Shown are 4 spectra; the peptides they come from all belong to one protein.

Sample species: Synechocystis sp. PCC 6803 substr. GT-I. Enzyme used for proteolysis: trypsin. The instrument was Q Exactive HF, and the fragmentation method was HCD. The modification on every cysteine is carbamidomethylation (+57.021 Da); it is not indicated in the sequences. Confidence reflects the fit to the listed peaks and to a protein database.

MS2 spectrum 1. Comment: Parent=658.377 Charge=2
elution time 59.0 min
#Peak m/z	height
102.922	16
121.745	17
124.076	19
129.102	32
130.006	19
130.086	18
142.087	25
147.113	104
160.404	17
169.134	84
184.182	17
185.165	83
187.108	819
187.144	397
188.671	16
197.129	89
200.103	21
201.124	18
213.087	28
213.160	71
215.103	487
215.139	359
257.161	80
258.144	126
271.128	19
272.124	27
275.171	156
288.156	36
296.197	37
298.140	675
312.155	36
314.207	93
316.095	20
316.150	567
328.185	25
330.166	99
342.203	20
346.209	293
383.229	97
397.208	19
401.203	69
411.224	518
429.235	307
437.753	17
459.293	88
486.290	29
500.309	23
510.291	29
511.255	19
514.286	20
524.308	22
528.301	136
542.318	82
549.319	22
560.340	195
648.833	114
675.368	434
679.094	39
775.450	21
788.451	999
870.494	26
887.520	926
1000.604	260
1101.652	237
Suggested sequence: DVTLVLDTLAQK
Conf.: near certain
Annotation:
  147.11 y1
  275.17 y2
  346.21 y3
  459.29 y4
  560.34 y5
  675.37 y6
  788.45 y7
  887.52 y8
  1000.60 y9
  1101.65 y10
  215.10 b2
  316.15 b3
  429.24 b4
  528.30 b5
  129.10 y1-18
  130.09 y1-17
  257.16 y2-18
  258.14 y2-17
  870.49 y8-17
  298.14 b3-18
  411.22 b4-18
  510.29 b5-18
  187.11 a2
  288.16 a3
  500.31 a5
  185.17 LV-28 internal
  187.14 TL-28 internal
  197.13 TL-18 internal
  200.10 AQ internal
  201.12 VT internal
  213.16 LV internal
  215.14 TL internal
  296.20 VTL-18 internal
  312.16 LDT-18 internal
  314.21 VTL internal
  328.19 VLD internal
  330.17 LDT internal
  401.20 DTLA internal

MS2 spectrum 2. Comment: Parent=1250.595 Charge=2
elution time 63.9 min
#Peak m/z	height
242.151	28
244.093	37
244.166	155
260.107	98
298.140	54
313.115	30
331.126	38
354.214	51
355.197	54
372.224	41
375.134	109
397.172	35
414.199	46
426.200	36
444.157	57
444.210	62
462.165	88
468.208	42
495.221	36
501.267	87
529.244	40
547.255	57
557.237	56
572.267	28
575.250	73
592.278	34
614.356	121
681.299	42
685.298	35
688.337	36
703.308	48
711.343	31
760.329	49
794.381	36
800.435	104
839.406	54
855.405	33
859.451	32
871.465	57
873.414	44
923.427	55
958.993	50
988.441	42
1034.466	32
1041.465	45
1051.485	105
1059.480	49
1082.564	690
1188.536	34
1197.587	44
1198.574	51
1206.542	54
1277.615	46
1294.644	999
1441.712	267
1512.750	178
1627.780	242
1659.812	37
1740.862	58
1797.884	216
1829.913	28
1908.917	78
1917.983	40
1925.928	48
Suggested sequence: MQDSLQGLDAFPDPNAWLEQPK
Conf.: near certain
Annotation:
  244.17 y2
  372.22 y3
  501.27 y4
  614.36 y5
  800.44 y6
  871.47 y7
  1082.56 y9
  1197.59 y10
  1294.64 y11
  1441.71 y12
  1512.75 y13
  1627.78 y14
  1740.86 y15
  1797.88 y16
  1925.93 y17
  260.11 b2
  375.13 b3
  462.17 b4
  575.25 b5
  703.31 b6
  760.33 b7
  873.41 b8
  988.44 b9
  1059.48 b10
  1206.54 b11
  354.21 y3-18
  355.20 y3-17
  1277.62 y11-17
  1908.92 y17-17
  444.16 b4-18
  557.24 b5-18
  685.30 b6-18
  855.41 b8-18
  1041.47 b10-18
  1188.54 b11-18
  547.26 a5
  242.15 LQ internal
  244.09 QD internal
  313.12 QDS-18 internal
  331.13 QDS internal
  414.20 QGLD internal
  444.21 QDSL internal
  495.22 PDPNA internal
  681.30 PDPNAW internal
  711.34 PNAWLE internal

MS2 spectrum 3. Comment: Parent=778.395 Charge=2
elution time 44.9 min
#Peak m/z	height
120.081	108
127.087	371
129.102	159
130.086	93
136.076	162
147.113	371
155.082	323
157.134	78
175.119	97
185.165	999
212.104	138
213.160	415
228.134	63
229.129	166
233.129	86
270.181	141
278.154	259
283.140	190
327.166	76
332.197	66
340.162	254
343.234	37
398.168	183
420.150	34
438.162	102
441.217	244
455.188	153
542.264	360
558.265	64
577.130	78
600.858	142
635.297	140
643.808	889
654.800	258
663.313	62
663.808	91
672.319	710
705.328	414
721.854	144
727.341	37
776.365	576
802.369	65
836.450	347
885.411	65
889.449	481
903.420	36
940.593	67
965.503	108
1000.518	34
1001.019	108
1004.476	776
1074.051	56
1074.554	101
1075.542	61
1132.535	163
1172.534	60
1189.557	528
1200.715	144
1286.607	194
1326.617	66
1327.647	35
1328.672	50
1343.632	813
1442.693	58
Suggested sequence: IVGPGQDLAYTYMK
Conf.: near certain
Annotation:
  147.11 y1
  278.15 y2
  441.22 y3
  542.26 y4
  705.33 y5
  776.37 y6
  889.45 y7
  1004.48 y8
  1132.54 y9
  1189.56 y10
  1286.61 y11
  643.81 y11(2+)
  1343.63 y12
  672.32 y12(2+)
  1442.69 y13
  721.85 y13(2+)
  213.16 b2
  270.18 b3
  129.10 y1-18
  130.09 y1-17
  1172.53 y10-17
  635.30 y11-17(2+)
  663.31 y12-18(2+)
  663.81 y12-17(2+)
  185.17 a2
  127.09 GP-28 internal
  155.08 GP internal
  212.10 GPG internal
  283.14 PGQ internal
  340.16 GPGQ internal
  398.17 PGQD internal
  136.08 imm. Y

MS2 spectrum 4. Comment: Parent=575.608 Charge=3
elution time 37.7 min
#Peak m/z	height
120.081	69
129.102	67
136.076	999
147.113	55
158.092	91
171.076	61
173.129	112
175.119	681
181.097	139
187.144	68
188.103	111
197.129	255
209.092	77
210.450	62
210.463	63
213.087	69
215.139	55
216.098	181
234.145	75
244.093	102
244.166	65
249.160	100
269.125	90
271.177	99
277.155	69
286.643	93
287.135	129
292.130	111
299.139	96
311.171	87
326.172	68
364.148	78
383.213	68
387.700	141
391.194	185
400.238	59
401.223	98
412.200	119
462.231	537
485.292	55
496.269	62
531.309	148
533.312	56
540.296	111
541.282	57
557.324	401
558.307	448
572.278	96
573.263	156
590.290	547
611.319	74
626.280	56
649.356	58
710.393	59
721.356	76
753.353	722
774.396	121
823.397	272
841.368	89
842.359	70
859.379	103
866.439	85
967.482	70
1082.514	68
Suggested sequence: NTIDQADTLYQATDR
Conf.: near certain
Annotation:
  175.12 y1
  391.19 y3
  462.23 y4
  590.29 y5
  753.35 y6
  866.44 y7
  967.48 y8
  1082.51 y9
  216.10 b2
  859.38 b8
  158.09 y1-17
  573.26 y5-17
  286.64 y5-18(2+)
  287.14 y5-17(2+)
  311.17 b3-18
  626.28 b6-17
  841.37 b8-18
  842.36 b8-17
  188.10 a2
  187.14 TI-28 internal
  197.13 TI-18 internal
  215.14 TI internal
  244.09 DQ internal
  249.16 LY-28 internal
  277.16 LY internal
  292.13 YQ internal
  136.08 imm. Y

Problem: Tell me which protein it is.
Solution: Slr1944 protein (slr1944, P74506).

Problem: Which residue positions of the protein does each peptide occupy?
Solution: NTIDQADTLYQATDR (159-173), MQDSLQGLDAFPDPNAWLEQPK (277-298), DVTLVLDTLAQK (299-310), IVGPGQDLAYTYMK (470-483).

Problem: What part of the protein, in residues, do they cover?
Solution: Coverage 12% (63/538 residues).